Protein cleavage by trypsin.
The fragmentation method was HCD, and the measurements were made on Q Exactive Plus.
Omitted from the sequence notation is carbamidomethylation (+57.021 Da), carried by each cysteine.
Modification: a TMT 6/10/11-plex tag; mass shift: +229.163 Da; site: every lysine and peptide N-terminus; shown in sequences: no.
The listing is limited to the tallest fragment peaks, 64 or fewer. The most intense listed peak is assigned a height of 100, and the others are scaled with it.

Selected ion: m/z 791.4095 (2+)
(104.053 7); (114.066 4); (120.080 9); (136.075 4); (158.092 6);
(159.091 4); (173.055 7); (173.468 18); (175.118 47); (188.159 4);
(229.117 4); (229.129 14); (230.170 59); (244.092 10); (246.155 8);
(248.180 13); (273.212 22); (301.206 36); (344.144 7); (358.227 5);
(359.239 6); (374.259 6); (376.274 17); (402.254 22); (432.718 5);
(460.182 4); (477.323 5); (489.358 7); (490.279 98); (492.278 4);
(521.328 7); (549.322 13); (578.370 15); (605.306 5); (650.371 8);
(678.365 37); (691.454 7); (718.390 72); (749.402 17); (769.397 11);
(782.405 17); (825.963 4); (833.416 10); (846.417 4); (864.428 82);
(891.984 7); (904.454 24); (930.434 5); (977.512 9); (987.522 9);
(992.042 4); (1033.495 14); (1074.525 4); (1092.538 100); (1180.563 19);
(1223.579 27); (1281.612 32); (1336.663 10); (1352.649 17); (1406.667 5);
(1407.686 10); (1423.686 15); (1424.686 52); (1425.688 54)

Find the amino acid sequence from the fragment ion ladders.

The precursor ion at m/z 791.4095 carries charge 2+, so its neutral mass is 1580.804 Da.

From the C-terminus, the y series, with water plus one proton (19.018) as its origin:
y1 175.118: +156.100 = R
y2 246.155: +71.037 = A
y3 359.239: +113.084 = L/I
y4 490.279: +131.040 = M
y5 605.306: +115.027 = D
y6 718.390: +113.084 = L/I
y7 833.416: +115.026 = D
y8 904.454: +71.038 = A
y9 1033.495: +129.041 = E
y10 1180.563: +147.068 = F
y11 1281.612: +101.049 = T
Whole peptide (MH+) minus the last y ion: 300.20 = A with the terminal +229.16

The b ladder begins at 1.007 (a proton) and is read from the N-terminus:
b1 301.206: +300.199 = A with the terminal +229.16
b2 402.254: +101.048 = T
b3 549.322: +147.068 = F
b4 678.365: +129.043 = E
b5 749.402: +71.037 = A
b6 864.428: +115.026 = D
b7 977.512: +113.084 = L/I
b8 1092.538: +115.026 = D
b9 1223.579: +131.041 = M
b10 1336.663: +113.084 = L/I
Subtracting water and the last b ion from MH+: 227.14 = tentatively A + R, or L/I + N, or Q + V, order unknown

The spectrum is assigned to ATFEADLDMIAR, calculated mass 1580.807 Da. Telling L from I takes more than these masses.

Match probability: 99%
Labelled peaks: {"b8": 1092.538, "y4": 490.279, "b6": 864.428, "y6": 718.390, "intact tag": 230.170, "y1": 175.118, "b4": 678.365, "b1": 301.206, "y11": 1281.612, "b9": 1223.579, "y8": 904.454, "b2": 402.254, "a1": 273.212, "y10": 1180.563, "precursor-H2O++": 782.405, "b5": 749.402, "y9": 1033.495, "y2-NH3": 229.129, "b3": 549.322, "y7": 833.416, "b10": 1336.663, "b7": 977.512, "imm(F)": 120.080, "y2": 246.155, "a4": 650.371, "imm(M)": 104.053, "a3": 521.328, "DLD internal": 344.144, "a2": 374.259, "y1-NH3": 158.092, "y3": 359.239, "y5": 605.306, "b8-H2O": 1074.525, "DL internal": 229.117, "b6-H2O": 846.417}